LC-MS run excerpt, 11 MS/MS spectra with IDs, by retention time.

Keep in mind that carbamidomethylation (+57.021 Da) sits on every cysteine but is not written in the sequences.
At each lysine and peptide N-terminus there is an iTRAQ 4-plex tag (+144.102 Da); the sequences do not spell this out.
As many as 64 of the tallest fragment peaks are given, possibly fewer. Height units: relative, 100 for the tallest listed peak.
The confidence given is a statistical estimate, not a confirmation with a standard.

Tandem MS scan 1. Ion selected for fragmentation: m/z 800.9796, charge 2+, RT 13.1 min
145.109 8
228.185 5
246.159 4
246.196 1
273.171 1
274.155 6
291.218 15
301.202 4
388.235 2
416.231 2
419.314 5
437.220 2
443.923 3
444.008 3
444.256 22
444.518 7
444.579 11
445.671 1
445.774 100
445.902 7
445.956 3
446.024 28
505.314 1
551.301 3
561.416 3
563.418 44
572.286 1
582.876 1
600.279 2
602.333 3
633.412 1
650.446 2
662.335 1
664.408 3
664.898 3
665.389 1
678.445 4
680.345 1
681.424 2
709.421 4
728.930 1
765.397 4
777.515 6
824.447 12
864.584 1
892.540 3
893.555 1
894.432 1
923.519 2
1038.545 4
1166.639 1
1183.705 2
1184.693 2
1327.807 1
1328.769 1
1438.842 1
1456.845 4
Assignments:
y1 291.218
y2 563.418
y3 678.445
y4 777.515
y5 892.540
y6(2+) 582.876
y7 1327.807
y7(2+) 664.408
b1 274.155
b2 437.220
b3 709.421
b4 824.447
b5 923.519
b6 1038.545
a1 246.159
a3 681.424
internal YKD 551.301
internal KDVD 602.333
whole tag 145.109
y7(2+)+i 664.898
y7(2+)+2i 665.389
y5+i 893.555
Match: EYKDVDKK (confidence 0.99)
Molecular formula: C61[13C]12H121N15[15N]4O20; Calculated mass: 1599.9319 Da; Protein match: Adenylyl cyclase-associated protein 1 (CAP1, Q01518); Observed mass: 1599.945 Da

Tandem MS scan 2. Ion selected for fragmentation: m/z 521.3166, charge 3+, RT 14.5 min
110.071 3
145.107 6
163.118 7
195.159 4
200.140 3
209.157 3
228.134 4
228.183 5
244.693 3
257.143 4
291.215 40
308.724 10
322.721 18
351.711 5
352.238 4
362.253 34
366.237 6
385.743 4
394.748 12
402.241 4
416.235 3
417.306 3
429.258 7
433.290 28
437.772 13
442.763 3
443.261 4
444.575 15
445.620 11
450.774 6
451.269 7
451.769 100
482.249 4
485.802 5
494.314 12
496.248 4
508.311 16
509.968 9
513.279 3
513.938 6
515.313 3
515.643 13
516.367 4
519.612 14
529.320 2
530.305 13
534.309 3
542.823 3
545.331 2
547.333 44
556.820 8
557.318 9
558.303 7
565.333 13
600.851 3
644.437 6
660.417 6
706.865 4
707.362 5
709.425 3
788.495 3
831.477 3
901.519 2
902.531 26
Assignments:
y1 291.215
y2 362.253
y3 433.290
y4 547.333
y5 660.417
y7 831.477
b1 417.306
b1(2+) 209.157
b3 644.437
b3(2+) 322.721
b4(2+) 366.237
b5 788.495
b5(2+) 394.748
b6 902.531
b6(2+) 451.769
b7(2+) 508.311
b8(2+) 565.333
b9(2+) 600.851
y4-H2O 529.320
y4-NH3 530.305
b5-H2O(2+) 385.743
b6-H2O(2+) 442.763
b8-NH3(2+) 556.820
p-H2O(3+) 515.313
p-NH3(3+) 515.643
internal VQ-CO 200.140
internal VQ 228.134
whole tag 145.107
b8-NH3(2+)+i 557.318
Match: KVQSGNINAAK (confidence 0.99)
Molecular formula: C59[13C]9H120N19[15N]3O19; Calculated mass: 1560.9313 Da; Protein match: T-complex protein 1 subunit gamma (CCT3, P49368); Observed mass: 1560.928 Da

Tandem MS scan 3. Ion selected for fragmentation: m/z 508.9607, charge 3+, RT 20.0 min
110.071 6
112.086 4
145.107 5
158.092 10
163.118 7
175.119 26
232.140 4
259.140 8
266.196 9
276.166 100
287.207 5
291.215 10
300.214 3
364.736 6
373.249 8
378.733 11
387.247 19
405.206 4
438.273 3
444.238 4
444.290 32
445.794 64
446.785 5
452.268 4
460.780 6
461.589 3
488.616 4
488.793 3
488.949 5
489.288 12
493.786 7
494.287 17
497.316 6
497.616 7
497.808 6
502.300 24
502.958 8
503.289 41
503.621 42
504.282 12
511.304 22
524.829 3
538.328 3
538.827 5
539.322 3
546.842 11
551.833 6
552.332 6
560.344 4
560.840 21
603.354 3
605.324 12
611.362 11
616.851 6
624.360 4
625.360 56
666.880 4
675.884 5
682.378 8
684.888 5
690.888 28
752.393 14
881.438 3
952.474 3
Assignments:
y1 175.119
y2 276.166
y3 405.206
y4 504.282
y5 605.324
y6 752.393
y7 881.438
y8 952.474
b2(2+) 287.207
b4(2+) 387.247
b5(2+) 460.780
b6(2+) 511.304
b7(2+) 560.840
b8(2+) 625.360
b9(2+) 675.884
y1-NH3 158.092
y2-NH3 259.140
b4-NH3(2+) 378.733
b5-NH3(2+) 452.268
b6-H2O(2+) 502.300
b7-H2O(2+) 551.833
b8-NH3(2+) 616.851
b9-H2O(2+) 666.880
p-H2O(3+) 502.958
p-NH3(3+) 503.289
immonium R-NH3 112.086
whole tag 145.107
p-NH3(3+)+i 503.621
b7-H2O(2+)+i 552.332
Match: KRAEFTVETR (confidence 0.99)
Molecular formula: C61[13C]6H113N19[15N]2O19; Calculated mass: 1523.8664 Da; Protein match: Filamin-A (FLNA, P21333); Observed mass: 1523.860 Da

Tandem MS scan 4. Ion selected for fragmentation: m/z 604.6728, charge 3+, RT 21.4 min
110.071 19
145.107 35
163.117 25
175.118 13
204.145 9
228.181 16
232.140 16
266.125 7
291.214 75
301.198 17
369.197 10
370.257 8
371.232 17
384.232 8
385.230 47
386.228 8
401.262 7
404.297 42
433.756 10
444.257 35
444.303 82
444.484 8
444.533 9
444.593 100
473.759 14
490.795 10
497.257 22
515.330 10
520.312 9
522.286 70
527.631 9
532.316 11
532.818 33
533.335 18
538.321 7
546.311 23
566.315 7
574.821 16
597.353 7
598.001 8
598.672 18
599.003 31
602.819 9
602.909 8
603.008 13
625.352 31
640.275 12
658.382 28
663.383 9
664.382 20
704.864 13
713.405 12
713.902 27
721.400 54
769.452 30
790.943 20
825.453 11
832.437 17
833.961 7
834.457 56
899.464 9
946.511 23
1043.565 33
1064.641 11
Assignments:
y1 291.214
y2 404.297
y3 533.335
y4 664.382
y5 721.400
y7 946.511
y7(2+) 473.759
y8 1043.565
y8(2+) 522.286
y9(2+) 658.382
y11(2+) 790.943
y11(3+) 527.631
b1 232.140
b2 369.197
b3 497.257
b4 769.452
b4(2+) 385.230
b5(2+) 433.756
b7(2+) 546.311
b8(2+) 574.821
b10(2+) 704.864
y3-H2O 515.330
y6-NH3 832.437
y10-H2O(2+) 713.405
y10-NH3(2+) 713.902
b8-NH3(2+) 566.315
a1 204.145
p-H2O(3+) 598.672
p-NH3(3+) 599.003
internal HQ 266.125
internal KP 370.257
internal QK 401.262
internal HQK 538.321
internal PPQGME 640.275
immonium H 110.071
whole tag 145.107
Match: SHQKPPQGMEIK (confidence 0.99)
Molecular formula: C71[13C]9H134N21[15N]3O21S; Calculated mass: 1811.0089 Da; Protein match: Phosphoacetylglucosamine mutase (PGM3, O95394); Observed mass: 1810.997 Da

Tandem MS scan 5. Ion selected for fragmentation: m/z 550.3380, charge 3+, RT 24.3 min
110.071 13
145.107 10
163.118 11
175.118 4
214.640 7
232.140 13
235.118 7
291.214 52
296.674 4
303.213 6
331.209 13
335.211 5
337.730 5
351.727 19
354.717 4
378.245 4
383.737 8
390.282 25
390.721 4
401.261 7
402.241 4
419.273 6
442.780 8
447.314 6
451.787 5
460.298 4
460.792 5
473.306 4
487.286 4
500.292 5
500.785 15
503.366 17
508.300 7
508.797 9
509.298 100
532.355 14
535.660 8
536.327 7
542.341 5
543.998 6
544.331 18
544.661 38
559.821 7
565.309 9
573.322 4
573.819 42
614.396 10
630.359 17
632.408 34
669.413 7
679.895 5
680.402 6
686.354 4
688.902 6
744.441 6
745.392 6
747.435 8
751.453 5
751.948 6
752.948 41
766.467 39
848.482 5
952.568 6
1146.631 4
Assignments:
y1 291.214
y2 390.282
y3 503.366
y4 632.408
y5 747.435
y6 848.482
b3(2+) 351.727
b4(2+) 401.261
b5(2+) 451.787
b6(2+) 509.298
b7 1146.631
b7(2+) 573.819
b8(2+) 630.359
b9(2+) 679.895
y4-H2O 614.396
b5-H2O(2+) 442.780
b6-H2O(2+) 500.292
b6-NH3(2+) 500.785
b7-NH3(2+) 565.309
p-H2O(3+) 544.331
p-NH3(3+) 544.661
internal KE 402.241
whole tag 145.107
b9(2+)+i 680.402
Match: RKEVTDEIVK (confidence 0.99)
Molecular formula: C64[13C]9H129N18[15N]3O21; Calculated mass: 1647.9885 Da; Protein match: Tryptophan--tRNA ligase, cytoplasmic (WARS1, P23381); Observed mass: 1647.992 Da

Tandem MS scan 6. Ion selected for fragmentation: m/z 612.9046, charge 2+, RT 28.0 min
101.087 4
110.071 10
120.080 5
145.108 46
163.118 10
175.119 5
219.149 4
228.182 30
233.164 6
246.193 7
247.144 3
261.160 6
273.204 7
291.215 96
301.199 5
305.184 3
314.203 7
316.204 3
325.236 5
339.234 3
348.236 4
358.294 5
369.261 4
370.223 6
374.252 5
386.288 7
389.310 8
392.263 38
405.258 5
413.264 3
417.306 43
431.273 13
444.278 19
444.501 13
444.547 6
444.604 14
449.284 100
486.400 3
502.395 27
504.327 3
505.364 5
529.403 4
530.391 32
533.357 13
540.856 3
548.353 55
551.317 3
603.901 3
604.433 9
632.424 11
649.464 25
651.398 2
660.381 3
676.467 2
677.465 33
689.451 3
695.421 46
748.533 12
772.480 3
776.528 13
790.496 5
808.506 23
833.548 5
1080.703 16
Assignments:
y1 291.215
y2 392.263
y3 449.284
y4 548.353
y5 695.421
y6 808.506
b1 417.306
b2 530.391
b3 677.465
b4 776.528
b5 833.548
y1-H2O 273.204
y2-H2O 374.252
y3-H2O 431.273
y6-H2O 790.496
a1 389.310
a2 502.395
a3 649.464
a4 748.533
p-H2O(2+) 603.901
internal FV-CO 219.149
internal IF-CO 233.164
internal FV 247.144
internal IF 261.160
immonium F 120.080
whole tag 145.108
Match: KIFVGTK (confidence 0.99)
Molecular formula: C50[13C]9H101N12[15N]3O12; Calculated mass: 1223.7967 Da; Protein match: Small ribosomal subunit protein eS4, X isoform (RPS4X, P62701); Observed mass: 1223.795 Da

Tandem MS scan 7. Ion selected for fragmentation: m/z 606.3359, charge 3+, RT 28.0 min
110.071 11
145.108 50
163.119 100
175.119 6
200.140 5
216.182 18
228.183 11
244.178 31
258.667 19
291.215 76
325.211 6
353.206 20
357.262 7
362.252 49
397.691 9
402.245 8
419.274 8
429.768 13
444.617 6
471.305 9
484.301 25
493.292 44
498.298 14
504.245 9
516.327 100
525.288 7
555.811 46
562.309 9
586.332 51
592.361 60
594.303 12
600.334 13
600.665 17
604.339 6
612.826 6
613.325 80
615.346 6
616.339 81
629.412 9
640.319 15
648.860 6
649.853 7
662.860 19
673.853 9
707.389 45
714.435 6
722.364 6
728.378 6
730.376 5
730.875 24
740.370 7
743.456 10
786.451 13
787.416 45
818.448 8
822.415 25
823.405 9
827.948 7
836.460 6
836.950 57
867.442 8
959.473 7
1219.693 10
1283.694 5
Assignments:
y1 291.215
y2 362.252
y3 493.292
y4 592.361
y5 707.389
y6 822.415
y7 959.473
y8(2+) 616.339
y9(2+) 673.853
y10(2+) 730.875
y11(2+) 787.416
y11(3+) 525.288
b1 244.178
b2 357.262
b3 471.305
b4 586.332
b5(2+) 429.768
b6(2+) 498.298
b7(2+) 555.811
b8(2+) 613.325
b9(2+) 662.860
b10(2+) 728.378
y10-NH3(2+) 722.364
a1 216.182
p-H2O(3+) 600.334
p-NH3(3+) 600.665
internal DKHD 640.319
immonium H 110.071
whole tag 145.108
y6+i 823.405
Match: VINDKHDDVMAK (confidence 0.99)
Molecular formula: C70[13C]9H133N20[15N]3O23S; Calculated mass: 1815.9878 Da; Protein match: 26S proteasome non-ATPase regulatory subunit 1 (PSMD1, Q99460); Observed mass: 1815.986 Da

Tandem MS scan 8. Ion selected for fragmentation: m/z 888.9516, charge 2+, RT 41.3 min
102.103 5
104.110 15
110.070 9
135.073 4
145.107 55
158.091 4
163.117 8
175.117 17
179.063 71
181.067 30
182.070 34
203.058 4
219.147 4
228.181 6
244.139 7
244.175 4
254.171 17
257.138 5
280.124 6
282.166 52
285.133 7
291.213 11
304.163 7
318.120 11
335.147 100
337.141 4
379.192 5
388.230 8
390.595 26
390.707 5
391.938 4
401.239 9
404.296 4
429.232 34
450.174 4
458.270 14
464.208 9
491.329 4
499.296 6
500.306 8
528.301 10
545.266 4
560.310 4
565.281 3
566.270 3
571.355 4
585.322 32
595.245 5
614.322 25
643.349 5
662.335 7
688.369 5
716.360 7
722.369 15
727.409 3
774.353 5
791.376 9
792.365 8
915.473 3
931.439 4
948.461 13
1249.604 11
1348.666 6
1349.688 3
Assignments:
y1 175.117
y2 335.147
y3 450.174
y4 722.369
y6 948.461
y9 1249.604
y10 1348.666
b1 282.166
b2 429.232
b3 528.301
b4 585.322
b5 716.360
y1-NH3 158.091
y2-NH3 318.120
y6-NH3 931.439
a1 254.171
a2 401.239
a3 500.306
a5 688.369
internal FVG 304.163
internal KD 388.230
internal PEK 499.296
internal PEKD 614.322
internal PEKDC 774.353
immonium H 110.070
whole tag 145.107
y10+i 1349.688
Match: HFVGMLPEKDCR (confidence 0.99)
Molecular formula: C72[13C]6H125N21[15N]2O20S2; Calculated mass: 1775.9055 Da; Protein match: Destrin (DSTN, P60981); Observed mass: 1775.889 Da

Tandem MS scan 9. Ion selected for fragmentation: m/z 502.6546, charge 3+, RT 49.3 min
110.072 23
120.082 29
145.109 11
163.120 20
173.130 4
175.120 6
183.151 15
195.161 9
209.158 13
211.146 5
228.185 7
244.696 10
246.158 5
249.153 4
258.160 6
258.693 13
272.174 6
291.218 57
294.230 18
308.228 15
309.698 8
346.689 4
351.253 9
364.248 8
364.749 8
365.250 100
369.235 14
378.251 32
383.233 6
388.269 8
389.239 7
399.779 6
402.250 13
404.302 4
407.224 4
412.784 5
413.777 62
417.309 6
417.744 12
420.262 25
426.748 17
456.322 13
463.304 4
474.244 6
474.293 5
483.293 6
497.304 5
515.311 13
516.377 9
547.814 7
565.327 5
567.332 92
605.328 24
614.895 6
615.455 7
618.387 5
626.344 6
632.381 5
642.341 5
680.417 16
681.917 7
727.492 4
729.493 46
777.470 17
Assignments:
y1 291.218
y2 420.262
y3 567.332
y4 680.417
y5 777.470
y5(2+) 389.239
b1 417.309
b1(2+) 209.158
b2 516.377
b2(2+) 258.693
b3 615.455
b3(2+) 308.228
b4 729.493
b4(2+) 365.250
b5(2+) 413.777
y2-H2O 402.250
internal PL-CO 183.151
internal PL 211.146
immonium F 120.082
whole tag 145.109
Match: KVVNPLFEK (confidence 0.99)
Molecular formula: C63[13C]9H120N15[15N]3O16; Calculated mass: 1504.9343 Da; Protein match: Large ribosomal subunit protein eL8 (RPL7A, P62424); Observed mass: 1504.942 Da

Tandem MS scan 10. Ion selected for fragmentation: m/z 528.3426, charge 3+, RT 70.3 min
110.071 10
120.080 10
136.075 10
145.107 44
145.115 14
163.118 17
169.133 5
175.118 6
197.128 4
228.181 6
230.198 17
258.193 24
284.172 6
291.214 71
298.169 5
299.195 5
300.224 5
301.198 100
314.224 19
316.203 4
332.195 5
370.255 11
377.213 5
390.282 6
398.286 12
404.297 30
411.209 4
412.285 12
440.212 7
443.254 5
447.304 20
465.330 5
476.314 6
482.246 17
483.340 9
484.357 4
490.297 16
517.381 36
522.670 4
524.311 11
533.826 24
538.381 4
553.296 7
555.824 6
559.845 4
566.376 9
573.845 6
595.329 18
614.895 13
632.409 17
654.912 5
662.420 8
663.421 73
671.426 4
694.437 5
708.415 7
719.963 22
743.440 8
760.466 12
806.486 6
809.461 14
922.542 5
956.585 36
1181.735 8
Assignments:
y1 291.214
y2 404.297
y3 517.381
y4 632.409
y5 760.466
y7 956.585
y8(2+) 614.895
y9(2+) 663.421
b1 258.193
b3(2+) 314.224
b5(2+) 412.285
b6(2+) 476.314
b7(2+) 533.826
y5-NH3 743.440
y9-NH3(2+) 654.912
a1 230.198
p-NH3(3+) 522.670
internal PV-CO 169.133
internal PV 197.128
internal PK 370.255
internal PVQD 440.212
internal PVQDL 553.296
internal PKPV 566.376
internal PKPVQ 694.437
internal PKPVQD 809.461
whole tag 145.107
Match: LPKPVQDLIK (confidence 0.99)
Molecular formula: C66[13C]9H131N16[15N]3O17; Calculated mass: 1582.0183 Da; Protein match: Poly [ADP-ribose] polymerase 1 (PARP1, P09874); Observed mass: 1582.006 Da

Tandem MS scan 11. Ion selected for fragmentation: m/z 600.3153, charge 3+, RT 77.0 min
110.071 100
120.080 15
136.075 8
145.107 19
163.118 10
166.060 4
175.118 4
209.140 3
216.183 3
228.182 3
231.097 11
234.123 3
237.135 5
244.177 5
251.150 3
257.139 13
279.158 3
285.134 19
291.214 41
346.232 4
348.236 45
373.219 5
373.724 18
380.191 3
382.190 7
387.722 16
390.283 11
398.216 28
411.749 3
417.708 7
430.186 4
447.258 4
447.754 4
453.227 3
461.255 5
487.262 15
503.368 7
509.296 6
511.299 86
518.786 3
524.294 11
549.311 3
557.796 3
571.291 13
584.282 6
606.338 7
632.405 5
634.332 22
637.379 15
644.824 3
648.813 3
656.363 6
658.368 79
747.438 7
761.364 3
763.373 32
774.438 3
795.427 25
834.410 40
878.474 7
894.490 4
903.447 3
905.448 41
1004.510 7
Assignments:
y1 291.214
y2 348.236
y3 511.299
y4 658.368
y5 795.427
y5(2+) 398.216
y6 894.490
y6(2+) 447.754
y8(2+) 518.786
b1 244.177
b2 373.219
b3 487.262
b4 634.332
b5 763.373
b6 834.410
b7 905.448
b8 1004.510
b9(2+) 571.291
b10(2+) 644.824
a1 216.183
a4 606.338
internal VH-CO 209.140
internal VH 237.135
internal HF-CO 257.139
internal HF 285.134
immonium H 110.071
immonium F 120.080
immonium Y 136.075
whole tag 145.107
Match: VENFEAAVHFYGK (confidence 0.99)
Molecular formula: C79[13C]6H123N19[15N]2O22; Calculated mass: 1797.9294 Da; Protein match: Small glutamine-rich tetratricopeptide repeat-containing protein alpha (SGTA, O43765); Observed mass: 1797.924 Da

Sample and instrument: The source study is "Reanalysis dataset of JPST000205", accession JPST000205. Organism of origin: Homo sapiens. Quantitative proteomics comparing a metastatic clone of the colorectal cancer cell line HCT116 with its non-metastatic parent clone. Samples were iTRAQ 4-plex labelled (metastatic: 116/117. Recorded for this sample: strain: HCT116; material: cells; health: colorectal cancer; itraq mix: metastatic clone (116, 117) vs non-metastatic parent clone (114, 115). Proteins were subjected to digestion with trypsin. Acquisition was done on LTQ Orbitrap Velos.